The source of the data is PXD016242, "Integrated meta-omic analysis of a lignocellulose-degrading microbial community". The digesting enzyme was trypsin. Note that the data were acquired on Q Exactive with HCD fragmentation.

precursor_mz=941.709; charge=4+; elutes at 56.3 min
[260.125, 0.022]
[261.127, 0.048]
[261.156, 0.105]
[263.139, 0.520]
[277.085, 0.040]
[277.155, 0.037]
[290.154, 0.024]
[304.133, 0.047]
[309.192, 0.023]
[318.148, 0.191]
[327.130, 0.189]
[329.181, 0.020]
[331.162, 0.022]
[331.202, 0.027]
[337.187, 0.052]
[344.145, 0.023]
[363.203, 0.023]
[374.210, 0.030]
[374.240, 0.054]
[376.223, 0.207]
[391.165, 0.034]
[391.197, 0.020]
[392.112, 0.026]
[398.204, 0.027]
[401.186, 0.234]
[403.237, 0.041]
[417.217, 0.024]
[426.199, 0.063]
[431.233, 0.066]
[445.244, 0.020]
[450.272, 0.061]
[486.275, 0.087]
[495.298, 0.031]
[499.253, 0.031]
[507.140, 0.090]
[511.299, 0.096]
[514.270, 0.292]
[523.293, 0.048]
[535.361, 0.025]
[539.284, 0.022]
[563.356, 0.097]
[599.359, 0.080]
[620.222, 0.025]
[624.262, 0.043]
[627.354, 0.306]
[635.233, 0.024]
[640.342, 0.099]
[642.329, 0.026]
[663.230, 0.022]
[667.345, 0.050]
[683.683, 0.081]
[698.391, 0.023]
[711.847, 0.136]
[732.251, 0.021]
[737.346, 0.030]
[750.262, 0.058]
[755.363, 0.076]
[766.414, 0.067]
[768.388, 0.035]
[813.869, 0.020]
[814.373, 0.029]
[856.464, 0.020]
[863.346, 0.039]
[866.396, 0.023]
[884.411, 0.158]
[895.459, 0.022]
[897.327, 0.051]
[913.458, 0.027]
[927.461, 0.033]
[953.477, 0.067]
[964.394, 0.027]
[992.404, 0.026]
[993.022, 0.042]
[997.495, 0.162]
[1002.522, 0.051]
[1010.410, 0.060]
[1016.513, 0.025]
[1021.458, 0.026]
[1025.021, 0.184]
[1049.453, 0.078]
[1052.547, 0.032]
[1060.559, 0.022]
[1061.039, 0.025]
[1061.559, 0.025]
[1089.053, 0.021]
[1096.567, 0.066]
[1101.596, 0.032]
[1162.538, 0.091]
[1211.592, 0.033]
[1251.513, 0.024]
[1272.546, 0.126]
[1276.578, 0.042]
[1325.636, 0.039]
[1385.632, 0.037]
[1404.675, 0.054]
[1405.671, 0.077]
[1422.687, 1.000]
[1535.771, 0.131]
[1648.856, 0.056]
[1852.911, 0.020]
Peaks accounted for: 261.156: y2 +NK; 374.240: y3 +I; 511.299: y4 +H; 640.342: y5 +E; 755.363: y6 +D; 884.411: y7 +E; 997.495: y8 +I; 499.253: y8++; 1096.567: y9 +V; 1211.592: y10 +D; 1325.636: y11 +N; 1422.687: y12 +P; 711.847: y12++; 1535.771: y13 +I; 768.388: y13++; 1648.856: y14 +I; 1852.911: y16 +GM(+15.99); 1025.021: y18++ +PV; 683.683: y18+++; 1089.053: y20++ +GA; 263.139: b2 +VY; 376.223: b3 +I; 523.293: b4 +F; 667.345: b6 +SG; 766.414: b7 +V; 913.458: b8 +M(+15.99); 1272.546: b11 +EDD; 1385.632: b12 +I; 866.396: y7-H2O; 1404.675: y12-H2O; 1405.671: y12-NH3; 993.022: y18-CH4SO++; 1016.513: y18-NH3++; 495.298: a4; 260.125: int. TTG; 261.127: int. M(+15.99)I; 277.085: int. M(+15.99)E; 277.155: int. YI; 304.133: int. GVM(+15.99); 318.148: int. GM(+15.99)I; 327.130: int. PND; 331.162: int. TTGA; 344.145: int. DDI; 374.210: int. M(+15.99)II; 391.165: int. SGVM(+15.99); 391.197: int. FSGV; 392.112: int. M(+15.99)ED; 401.186: int. PVGM(+15.99); 417.217: int. VGM(+15.99)I; 426.199: int. PNDV; 431.233: int. GM(+15.99)II; 507.140: int. M(+15.99)EDD; 514.270: int. PVGM(+15.99)I; 539.284: int. PNDVI; 627.354: int. PVGM(+15.99)II
ID: VYIFSGVM(+15.99)EDDITTGAPVGM(+15.99)IIPNDVIEDEHINK [confident]
Mods: oxidation on M8 and oxidation on M20
Calculated monoisotopic mass: 3762.8008 Da
Intensity explained: 77%
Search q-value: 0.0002
Precursor neutral mass: 3762.807 Da
Order not fixed by the main ion series: V1-Y2, S5-G6, E9-D11, G15-A16, P17-V18, G19-M20, N33-K34